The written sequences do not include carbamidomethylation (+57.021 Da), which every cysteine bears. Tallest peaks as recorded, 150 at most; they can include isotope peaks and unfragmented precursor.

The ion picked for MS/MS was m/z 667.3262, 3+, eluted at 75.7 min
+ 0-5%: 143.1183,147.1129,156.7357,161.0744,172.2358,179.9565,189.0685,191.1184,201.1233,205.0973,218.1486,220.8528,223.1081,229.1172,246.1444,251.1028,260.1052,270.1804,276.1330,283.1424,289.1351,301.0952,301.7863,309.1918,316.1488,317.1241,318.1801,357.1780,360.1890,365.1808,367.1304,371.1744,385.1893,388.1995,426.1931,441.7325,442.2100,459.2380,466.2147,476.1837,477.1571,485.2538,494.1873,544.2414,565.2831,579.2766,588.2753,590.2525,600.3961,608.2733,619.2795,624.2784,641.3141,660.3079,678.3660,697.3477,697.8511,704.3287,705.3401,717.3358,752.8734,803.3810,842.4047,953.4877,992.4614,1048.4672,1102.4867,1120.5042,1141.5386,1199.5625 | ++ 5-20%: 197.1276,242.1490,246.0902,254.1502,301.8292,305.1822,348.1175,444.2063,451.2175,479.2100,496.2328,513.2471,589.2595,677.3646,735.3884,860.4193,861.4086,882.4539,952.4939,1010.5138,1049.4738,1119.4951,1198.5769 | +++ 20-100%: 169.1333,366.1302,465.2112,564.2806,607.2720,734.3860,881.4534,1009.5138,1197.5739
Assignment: YSDLQPVGMGAFGLVCSAK
Confidence: high
Not ruled out: none found
PTMs: only the fixed ones; Chemical formula: C88H138N22O27S2; Calculated mass: 1998.9543 Da; Precursor error: +1.2 ppm; Bond coverage: 17 of 18; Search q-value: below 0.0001; Measured neutral mass: 1998.957 Da; Residues whose order the peaks leave open: Y1-S2
Peak annotations:
  147.1129 y(1)
  218.1486 y(2)
  305.1822 y(3)
  465.2112 y(4)
  564.2806 y(5)
  677.3646 y(6)
  734.3860 y(7)
  881.4534 y(8)
  952.4939 y(9)
  1009.5138 y(10)
  1197.5739 y(12)
  697.3477 y(14) 2+
  251.1028 b(2)
  366.1302 b(3)
  479.2100 b(4)
  607.2720 b(5)
  704.3287 b(6)
  803.3810 b(7)
  860.4193 b(8)
  1048.4672 b(10)
  201.1233 y(2)-NH3
  752.8734 y(15)-NH3 2+
  348.1175 b(3)-H2O
  589.2595 b(5)-H2O
  590.2525 b(5)-NH3
  842.4047 b(8)-H2O
  1102.4867 b(11)-NH3
  223.1081 a(2)
  451.2175 a(4)
  579.2766 a(5)
  161.0744 GM-CO internal
  169.1333 PV-CO internal
  189.0685 GM internal
  197.1276 PV internal
  205.0973 FG internal
  229.1172 DL internal
  242.1490 LQ internal
  246.0902 GMG internal
  254.1502 PVG internal
  260.1052 VC internal
  270.1804 GLV internal
  276.1330 GAF internal
  316.1488 SDL internal
  318.1801 FGL internal
  357.1780 DLQ internal
  385.1893 PVGM internal
  442.2100 PVGMG internal
  444.2063 SDLQ internal
  513.2471 PVGMGA internal
  367.1304 b(3) isotope
  466.2147 y(4) isotope
  565.2831 y(5) isotope
  608.2733 b(5) isotope
  678.3660 y(6) isotope
  735.3884 y(7) isotope
  882.4539 y(8) isotope
  1010.5138 y(10) isotope
  1198.5769 y(12) isotope

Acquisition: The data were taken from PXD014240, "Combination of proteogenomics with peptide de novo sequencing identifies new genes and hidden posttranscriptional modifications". The biological material was derived from Sordaria macrospora. Experimental condition: strain: R19027 (wild type); genotype: wild type; genome: PRJNA391581; material: mycelium; time: 7 days; medium: BMM liquid medium; method: trypsin digestion, pH 8. The digestion used trypsin.